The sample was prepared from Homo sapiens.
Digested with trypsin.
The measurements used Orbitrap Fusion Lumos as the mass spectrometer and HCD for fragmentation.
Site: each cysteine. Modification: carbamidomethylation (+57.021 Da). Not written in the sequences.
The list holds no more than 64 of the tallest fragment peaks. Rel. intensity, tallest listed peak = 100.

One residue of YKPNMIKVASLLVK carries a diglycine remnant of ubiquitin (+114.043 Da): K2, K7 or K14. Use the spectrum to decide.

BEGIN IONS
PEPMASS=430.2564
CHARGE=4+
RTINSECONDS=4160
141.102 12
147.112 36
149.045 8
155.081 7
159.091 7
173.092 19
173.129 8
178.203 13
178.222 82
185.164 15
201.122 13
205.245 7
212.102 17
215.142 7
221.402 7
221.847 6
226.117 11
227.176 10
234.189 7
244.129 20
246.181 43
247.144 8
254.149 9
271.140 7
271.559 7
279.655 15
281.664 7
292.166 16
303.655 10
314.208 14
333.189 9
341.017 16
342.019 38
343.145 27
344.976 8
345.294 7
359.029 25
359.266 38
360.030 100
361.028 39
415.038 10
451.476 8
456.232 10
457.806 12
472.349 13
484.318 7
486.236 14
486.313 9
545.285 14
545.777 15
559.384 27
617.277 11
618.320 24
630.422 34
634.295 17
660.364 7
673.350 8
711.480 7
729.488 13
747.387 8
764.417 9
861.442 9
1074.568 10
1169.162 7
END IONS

K7 is the site: YKPNMIK[GG]VASLLVK. There is a fit between b(2) at 292.166, y(8)^2+ at 486.313 and b(5) at 634.295 and K7, and none between b(2) at 292.166, y(8)^2+ at 486.313 and b(5) at 634.295 and K2. Modification at K7 explains y(1) at 147.112, y(2) at 246.181 and y(3) at 359.266; modification at K14 does not.

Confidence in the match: 0.99
Explained peaks:
* 147.112 = y(1)
* 246.181 = y(2)
* 292.166 = b(2)
* 314.208 = int SLL
* 343.145 = int PNM
* 359.266 = y(3)
* 472.349 = y(4)
* 486.236 = b(4)-NH3
* 486.313 = y(8)^2+
* 559.384 = y(5)
* 617.277 = b(5)-NH3
* 630.422 = y(6)
* 634.295 = b(5)
* 711.480 = y(7)-H2O
* 729.488 = y(7)
* 747.387 = b(6)